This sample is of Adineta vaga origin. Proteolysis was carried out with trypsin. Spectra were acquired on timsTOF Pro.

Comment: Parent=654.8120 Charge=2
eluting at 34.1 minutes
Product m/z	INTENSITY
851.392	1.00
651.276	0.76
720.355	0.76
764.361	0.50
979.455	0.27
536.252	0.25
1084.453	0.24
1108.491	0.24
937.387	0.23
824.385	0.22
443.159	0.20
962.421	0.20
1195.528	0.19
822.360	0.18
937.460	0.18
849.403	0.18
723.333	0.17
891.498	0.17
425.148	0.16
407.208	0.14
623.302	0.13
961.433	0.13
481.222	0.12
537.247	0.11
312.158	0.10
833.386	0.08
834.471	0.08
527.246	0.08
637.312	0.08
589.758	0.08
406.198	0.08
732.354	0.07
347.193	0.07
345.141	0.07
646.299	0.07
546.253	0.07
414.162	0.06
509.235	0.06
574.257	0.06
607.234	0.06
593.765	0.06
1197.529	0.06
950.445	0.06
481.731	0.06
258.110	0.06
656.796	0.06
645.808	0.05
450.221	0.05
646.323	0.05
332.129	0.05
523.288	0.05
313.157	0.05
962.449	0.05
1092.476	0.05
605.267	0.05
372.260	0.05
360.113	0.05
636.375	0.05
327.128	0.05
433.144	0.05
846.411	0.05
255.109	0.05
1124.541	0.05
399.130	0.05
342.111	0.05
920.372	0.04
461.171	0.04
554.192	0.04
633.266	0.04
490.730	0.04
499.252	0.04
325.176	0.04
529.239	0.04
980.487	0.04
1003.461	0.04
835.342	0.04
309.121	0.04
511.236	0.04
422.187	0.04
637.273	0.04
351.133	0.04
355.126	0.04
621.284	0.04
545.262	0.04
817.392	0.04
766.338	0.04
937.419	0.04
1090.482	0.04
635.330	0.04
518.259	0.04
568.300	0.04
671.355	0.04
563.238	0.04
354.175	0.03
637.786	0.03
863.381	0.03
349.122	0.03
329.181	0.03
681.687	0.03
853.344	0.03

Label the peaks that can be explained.
407.208 is y3 +TMR | 536.252 is y4 +E | 651.276 is y5 +D | 764.361 is y6 +I | 851.392 is y7 +S | 979.455 is y8 +Q | 1108.491 is y9 +E | 1195.528 is y10 +S | 545.262 is b5 | 1003.461 is b9 | 633.266 is y5-H2O | 833.386 is y7-H2O | 961.433 is y8-H2O | 962.421 is y8-NH3 | 481.222 is y8-H2O^2 | 1090.482 is y9-H2O | 589.758 is y10-NH3^2 | 312.158 is b3-H2O | 527.246 is b5-H2O | 645.808 is precursor-H2O^2 | 646.299 is precursor-NH3^2 | 258.110 is internal-EQ | 327.128 is internal-SEQ-H2O | 329.181 is internal-QSI | 345.141 is internal-SEQ

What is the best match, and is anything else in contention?
LSEQSIDETMR, 0.99

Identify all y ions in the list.
y3, y4, y5, y6, y7, y8, y9 and y10.